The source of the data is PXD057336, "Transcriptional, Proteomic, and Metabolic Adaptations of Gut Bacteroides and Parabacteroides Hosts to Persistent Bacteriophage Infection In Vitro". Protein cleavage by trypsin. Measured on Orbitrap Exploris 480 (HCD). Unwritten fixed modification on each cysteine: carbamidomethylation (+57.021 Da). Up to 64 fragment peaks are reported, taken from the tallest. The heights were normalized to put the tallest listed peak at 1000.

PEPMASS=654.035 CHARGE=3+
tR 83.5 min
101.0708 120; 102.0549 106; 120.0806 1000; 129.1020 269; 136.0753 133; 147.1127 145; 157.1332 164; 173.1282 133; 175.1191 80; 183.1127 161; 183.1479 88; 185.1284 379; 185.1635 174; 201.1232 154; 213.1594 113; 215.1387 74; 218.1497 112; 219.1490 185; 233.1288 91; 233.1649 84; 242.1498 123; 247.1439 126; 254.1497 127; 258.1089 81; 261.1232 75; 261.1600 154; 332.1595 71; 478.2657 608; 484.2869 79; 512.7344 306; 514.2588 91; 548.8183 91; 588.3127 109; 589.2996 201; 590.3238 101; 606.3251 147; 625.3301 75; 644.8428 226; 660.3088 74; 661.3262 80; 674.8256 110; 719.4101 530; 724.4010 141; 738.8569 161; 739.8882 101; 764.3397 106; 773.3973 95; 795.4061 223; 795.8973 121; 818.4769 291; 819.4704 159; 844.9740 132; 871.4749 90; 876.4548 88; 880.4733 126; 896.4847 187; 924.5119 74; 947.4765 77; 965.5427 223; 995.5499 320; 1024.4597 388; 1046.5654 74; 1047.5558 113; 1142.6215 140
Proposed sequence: LSAPIKGN(deam)GGVFVLQPYAK - 0.80
Fragment assignments: immonium Q = 101.0708; immonium F = 120.0806; y1-H2O = 129.1020; immonium Y = 136.0753; y1 = 147.1127; a2 = 173.1282; b2-H2O = 183.1127; VL-CO internal = 185.1635; b2 = 201.1232; VL internal = 213.1594; y2 = 218.1497; VF-CO internal = 219.1490; PY-CO internal = 233.1288; LQ internal = 242.1498; VF internal = 247.1439; b3-H2O = 254.1497; PY internal = 261.1232; PYA internal = 332.1595; y4 = 478.2657; y5-NH3 = 589.2996; y5 = 606.3251; y6 = 719.4101; y7 = 818.4769; y16++ = 844.9740; b10 = 896.4847; y8 = 965.5427; b11 = 995.5499; b12 = 1142.6215